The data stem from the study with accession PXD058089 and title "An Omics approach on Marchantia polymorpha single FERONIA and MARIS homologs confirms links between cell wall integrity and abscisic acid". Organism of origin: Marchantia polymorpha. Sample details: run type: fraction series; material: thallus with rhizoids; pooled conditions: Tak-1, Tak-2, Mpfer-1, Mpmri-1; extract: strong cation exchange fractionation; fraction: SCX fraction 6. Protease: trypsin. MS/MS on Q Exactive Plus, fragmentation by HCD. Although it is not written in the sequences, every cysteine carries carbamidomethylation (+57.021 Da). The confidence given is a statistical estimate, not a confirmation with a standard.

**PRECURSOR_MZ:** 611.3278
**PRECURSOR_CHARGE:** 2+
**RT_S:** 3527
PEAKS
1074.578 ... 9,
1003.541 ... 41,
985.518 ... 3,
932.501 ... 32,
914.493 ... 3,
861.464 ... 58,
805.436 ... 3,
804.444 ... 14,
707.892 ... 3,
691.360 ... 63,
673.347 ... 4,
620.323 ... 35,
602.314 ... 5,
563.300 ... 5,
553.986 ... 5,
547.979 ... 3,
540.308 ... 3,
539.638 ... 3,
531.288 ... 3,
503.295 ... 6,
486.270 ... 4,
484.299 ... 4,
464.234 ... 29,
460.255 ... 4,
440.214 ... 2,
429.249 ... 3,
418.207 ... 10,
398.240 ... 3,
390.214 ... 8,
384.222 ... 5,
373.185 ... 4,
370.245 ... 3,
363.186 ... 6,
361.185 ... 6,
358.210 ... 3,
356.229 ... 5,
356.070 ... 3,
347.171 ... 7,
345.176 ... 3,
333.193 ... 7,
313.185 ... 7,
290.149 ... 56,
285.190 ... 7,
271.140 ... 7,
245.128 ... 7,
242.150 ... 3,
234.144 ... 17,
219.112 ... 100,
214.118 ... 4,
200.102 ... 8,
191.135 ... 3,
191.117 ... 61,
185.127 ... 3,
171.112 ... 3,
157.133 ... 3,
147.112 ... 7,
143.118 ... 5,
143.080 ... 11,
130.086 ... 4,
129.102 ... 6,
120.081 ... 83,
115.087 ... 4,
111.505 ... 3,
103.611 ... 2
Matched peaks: 147.112 = y1; 234.144 = y2; 363.186 = y3; 464.234 = y4; 563.300 = y5; 620.323 = y6; 691.360 = y7; 804.444 = y8; 861.464 = y9; 932.501 = y10; 1003.541 = y11; 1074.578 = y12; 219.112 = b2; 290.149 = b3; 361.185 = b4; 418.207 = b5; 531.288 = b6; 129.102 = y1-H2O; 130.086 = y1-NH3; 345.176 = y3-H2O; 673.347 = y7-H2O; 914.493 = y10-H2O; 191.117 = a2; 333.193 = a4; 390.214 = a5; 503.295 = a6; 602.314 = prec-H2O^2; 115.087 = internal-AA-CO; 143.080 = internal-AA; 143.118 = internal-GI-CO; 157.133 = internal-IA-CO; 171.112 = internal-GI; 185.127 = internal-IA; 200.102 = internal-AAG; 214.118 = internal-AAA; 242.150 = internal-AGI; 271.140 = internal-AAAG; 313.185 = internal-AAGI; 120.081 = Imm-F
Proposed peptide: FAAAGIAGVTESK, very high
Mods: none
Elemental formula: C54H88N14O18
Calculated monoisotopic mass: 1220.6401 Da
Precursor error: +0.8 ppm
Intensity explained: 88%
Stretches of unproven order: none